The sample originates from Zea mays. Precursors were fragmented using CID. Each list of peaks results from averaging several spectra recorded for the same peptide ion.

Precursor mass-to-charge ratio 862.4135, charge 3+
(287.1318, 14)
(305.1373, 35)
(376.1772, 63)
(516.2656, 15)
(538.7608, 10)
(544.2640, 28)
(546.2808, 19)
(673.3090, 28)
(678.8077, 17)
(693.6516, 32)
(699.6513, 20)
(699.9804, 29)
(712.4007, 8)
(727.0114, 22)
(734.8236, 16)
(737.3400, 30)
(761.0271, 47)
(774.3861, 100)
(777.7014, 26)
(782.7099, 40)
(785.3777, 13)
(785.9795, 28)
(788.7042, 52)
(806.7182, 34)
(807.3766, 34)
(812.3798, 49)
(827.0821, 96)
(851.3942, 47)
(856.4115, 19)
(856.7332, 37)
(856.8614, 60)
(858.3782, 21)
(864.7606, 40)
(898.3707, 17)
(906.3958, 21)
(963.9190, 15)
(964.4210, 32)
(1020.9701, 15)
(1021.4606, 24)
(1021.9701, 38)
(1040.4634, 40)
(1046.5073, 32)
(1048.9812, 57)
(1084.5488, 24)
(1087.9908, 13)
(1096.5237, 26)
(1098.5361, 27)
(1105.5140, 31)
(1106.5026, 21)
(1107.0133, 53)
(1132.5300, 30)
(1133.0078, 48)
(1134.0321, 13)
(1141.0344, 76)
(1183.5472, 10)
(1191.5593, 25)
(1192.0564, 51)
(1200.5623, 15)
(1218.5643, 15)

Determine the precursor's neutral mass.
2584.219 Da = 3 × (m/z − 1.00728).

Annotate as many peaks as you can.
b3: 287.1318
y3: 305.1373
y4: 376.1772
a6: 516.2656
b6: 544.2640
y6: 546.2808
b7: 673.3090
y8: 774.3861
precursor-H2O 3+: 856.4115
precursor-NH3 3+: 856.7332
b9: 858.3782
b17 2+: 906.3958
b18 2+: 963.9190
b18 2+ isotope: 964.4210
y19 2+: 1021.4606
y19 2+ isotope: 1021.9701
b20-NH3 2+: 1040.4634
b20 2+: 1048.9812
b11: 1084.5488
b21-H2O 2+: 1096.5237
b21 2+: 1105.5140
y21 2+: 1106.5026
y21 2+ isotope: 1107.0133
b22-NH3 2+: 1132.5300
b22 2+: 1141.0344
b23 2+: 1191.5593
y23-NH3 2+: 1192.0564
y23 2+: 1200.5623
b24-NH3 2+: 1218.5643

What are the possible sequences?
ANTSGIENAIISTHC[Carbamidomethyl]QNDLGLATAN
Reliability: 99%
Other contenders: none close

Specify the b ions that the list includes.
b3, b6, b7, b9, b11, b17, b18, b20, b21, b22 and b23.

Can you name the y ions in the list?
y3, y4, y6, y8, y19, y21 and y23.

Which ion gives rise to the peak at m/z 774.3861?
The ion at m/z 774.3861 is y8, corresponding to the last 8 residues (DLGLATAN), charge 1+.